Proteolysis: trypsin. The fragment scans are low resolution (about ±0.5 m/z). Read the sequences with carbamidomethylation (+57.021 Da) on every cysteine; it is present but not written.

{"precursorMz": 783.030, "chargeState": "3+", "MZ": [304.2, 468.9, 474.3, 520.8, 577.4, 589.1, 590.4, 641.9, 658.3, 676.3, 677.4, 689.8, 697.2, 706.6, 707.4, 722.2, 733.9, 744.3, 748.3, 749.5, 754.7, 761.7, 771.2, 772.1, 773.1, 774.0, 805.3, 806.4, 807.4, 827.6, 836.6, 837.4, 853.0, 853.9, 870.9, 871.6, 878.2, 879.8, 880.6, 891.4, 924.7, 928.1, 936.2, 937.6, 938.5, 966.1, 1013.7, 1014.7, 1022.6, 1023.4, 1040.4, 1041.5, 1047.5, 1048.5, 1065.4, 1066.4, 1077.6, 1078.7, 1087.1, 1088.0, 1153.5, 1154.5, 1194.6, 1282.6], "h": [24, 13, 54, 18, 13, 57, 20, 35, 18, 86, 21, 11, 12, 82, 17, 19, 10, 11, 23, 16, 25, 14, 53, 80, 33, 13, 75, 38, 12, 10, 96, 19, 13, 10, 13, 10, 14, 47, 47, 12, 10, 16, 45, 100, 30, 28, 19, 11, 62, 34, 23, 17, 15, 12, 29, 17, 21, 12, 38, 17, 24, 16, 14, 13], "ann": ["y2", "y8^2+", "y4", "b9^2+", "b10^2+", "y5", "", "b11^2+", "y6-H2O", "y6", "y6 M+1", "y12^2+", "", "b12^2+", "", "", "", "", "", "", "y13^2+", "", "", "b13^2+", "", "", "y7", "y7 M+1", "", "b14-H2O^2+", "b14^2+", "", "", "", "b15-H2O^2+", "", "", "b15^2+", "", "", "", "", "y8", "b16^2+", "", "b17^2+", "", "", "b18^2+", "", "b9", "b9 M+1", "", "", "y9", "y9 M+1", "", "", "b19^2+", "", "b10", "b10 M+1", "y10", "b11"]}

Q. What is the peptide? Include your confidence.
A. YVHPLTEEAIEEMESDGIER
Certainty: 99%

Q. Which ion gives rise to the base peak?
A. The m/z 937.6 peak is b16^2+, meaning the first 16 residues (YVHPLTEEAIEEMESD), charge 2+.

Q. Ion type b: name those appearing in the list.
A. b9, b10, b11, b12, b13, b14, b15, b16, b17, b18 and b19.

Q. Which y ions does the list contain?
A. y2, y4, y5, y6, y7, y8, y9, y10, y12 and y13.

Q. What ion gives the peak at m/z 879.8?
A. m/z 879.8 corresponds to b15^2+, i.e. the first 15 residues (YVHPLTEEAIEEMES), charge 2+.